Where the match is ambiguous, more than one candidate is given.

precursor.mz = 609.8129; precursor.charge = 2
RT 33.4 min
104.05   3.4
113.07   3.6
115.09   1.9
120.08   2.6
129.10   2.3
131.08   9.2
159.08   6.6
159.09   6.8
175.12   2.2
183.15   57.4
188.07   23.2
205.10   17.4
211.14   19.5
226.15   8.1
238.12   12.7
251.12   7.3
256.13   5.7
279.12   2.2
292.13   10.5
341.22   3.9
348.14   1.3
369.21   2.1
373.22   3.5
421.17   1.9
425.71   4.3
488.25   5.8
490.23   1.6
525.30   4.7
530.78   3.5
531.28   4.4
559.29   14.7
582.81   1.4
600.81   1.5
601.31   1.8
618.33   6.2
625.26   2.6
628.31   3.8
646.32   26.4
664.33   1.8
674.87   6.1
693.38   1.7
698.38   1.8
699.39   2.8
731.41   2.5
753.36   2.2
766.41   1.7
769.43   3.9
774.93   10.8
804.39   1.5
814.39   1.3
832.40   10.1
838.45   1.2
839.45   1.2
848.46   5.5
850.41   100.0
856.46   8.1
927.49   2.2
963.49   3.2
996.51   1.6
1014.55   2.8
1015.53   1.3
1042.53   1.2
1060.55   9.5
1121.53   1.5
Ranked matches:
* GTPIPKFDASW 0.99
Mods: none
Chemical formula: C58H83N13O16
Theoretical neutral mass: 1217.6081 Da
Share of listed intensity explained: 76%
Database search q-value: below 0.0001
Observed mass: 1217.611 Da
Order not fixed by the main ion series: G1-T2, F7-D8
Peak identities:
imm(F) 120.08
a2 131.08
b2 159.08
imm(W) 159.09
int. PI-CO 183.15
y1 205.10
int. PI 211.14
int. PK 226.15
b3-H2O 238.12
b3 256.13
y2 292.13
a4 341.22
b4 369.21
int. PKF 373.22
int. FDAS 421.17
y7^2 425.71
int. PKFD 488.25
y9^2 530.78
int. PKFDA 559.29
p-H2O^2 600.81
p-H2O^2 isotope 601.31
y5 625.26
int. PKFDAS 646.32
y6 753.36
y7-H2O 832.40
b8-H2O 838.45
b8-H2O isotope 839.45
y7 850.41
b8 856.46
b9 927.49
y8 963.49
b10-H2O 996.51
y9-H2O 1042.53
y9 1060.55

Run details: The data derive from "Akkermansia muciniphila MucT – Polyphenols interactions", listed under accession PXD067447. Sample from Akkermansia muciniphila ATCC BAA-835. Experimental condition: strain: MucT (ATCC BAA-835); material: cells; medium: basal medium; treatment: vehicle control; time: 21 h. Protease: trypsin. Instrument: Orbitrap Exploris 480, HCD.